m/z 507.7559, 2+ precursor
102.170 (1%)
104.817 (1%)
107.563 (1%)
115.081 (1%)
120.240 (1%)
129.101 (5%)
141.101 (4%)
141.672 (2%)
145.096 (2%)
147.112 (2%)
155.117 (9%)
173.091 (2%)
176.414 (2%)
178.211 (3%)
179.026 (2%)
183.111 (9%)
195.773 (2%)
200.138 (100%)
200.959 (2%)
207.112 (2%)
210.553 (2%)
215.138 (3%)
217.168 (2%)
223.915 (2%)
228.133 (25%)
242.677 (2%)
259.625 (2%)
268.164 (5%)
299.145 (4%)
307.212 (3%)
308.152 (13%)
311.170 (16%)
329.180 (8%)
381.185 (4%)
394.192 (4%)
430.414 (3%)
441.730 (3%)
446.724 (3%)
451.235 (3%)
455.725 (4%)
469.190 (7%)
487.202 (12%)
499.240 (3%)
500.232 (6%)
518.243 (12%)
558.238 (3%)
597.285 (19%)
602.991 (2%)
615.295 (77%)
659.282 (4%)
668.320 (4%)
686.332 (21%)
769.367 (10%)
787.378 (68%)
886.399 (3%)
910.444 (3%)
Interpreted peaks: y1 +K at 147.112, y3 +D[-18.0106]H at 381.185, y4 +H at 518.243, y4²⁺ at 259.625, y5 +P at 615.295, y5²⁺ at 308.152, y6 +A at 686.332, y7 +T at 787.378, y7²⁺ at 394.192, b2 +NI at 228.133, b3 +T at 329.180, y1-H2O at 129.101, y4-H2O at 500.232, y5-H2O at 597.285, y5-H2O²⁺ at 299.145, y6-H2O at 668.320, y7-H2O at 769.367, y8-H2O²⁺ at 441.730, b3-H2O at 311.170, a2 at 200.138, p-NH3²⁺ at 499.240, internal-TA-CO at 145.096, internal-TA at 173.091, internal-IT at 215.138, internal-PHD[-18.0106]H at 469.190
Top candidate: NITAPHD[-18.0106]HK (probable, 85%)
Molecular formula: C44H67N15O13; Calculated mass: 1013.5043 Da; Mass error: -6.9 ppm; Explained intensity: 81%; Cleavages seen: 6 of 8; Order not fixed by the main ion series: N1-I2, D7-H8

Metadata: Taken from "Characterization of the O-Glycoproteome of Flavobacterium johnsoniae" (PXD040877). The sample material stems from Flavobacterium johnsoniae UW101. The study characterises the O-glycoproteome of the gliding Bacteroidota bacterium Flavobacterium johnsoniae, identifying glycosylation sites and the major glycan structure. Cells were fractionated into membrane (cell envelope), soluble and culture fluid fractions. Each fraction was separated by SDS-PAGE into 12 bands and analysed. The sample: strain: UW101; material: soluble fraction; extract: SDS-PAGE gel bands, trypsin digest. The sample was digested using trypsin. The experiment used Orbitrap Fusion Lumos as its mass spectrometer.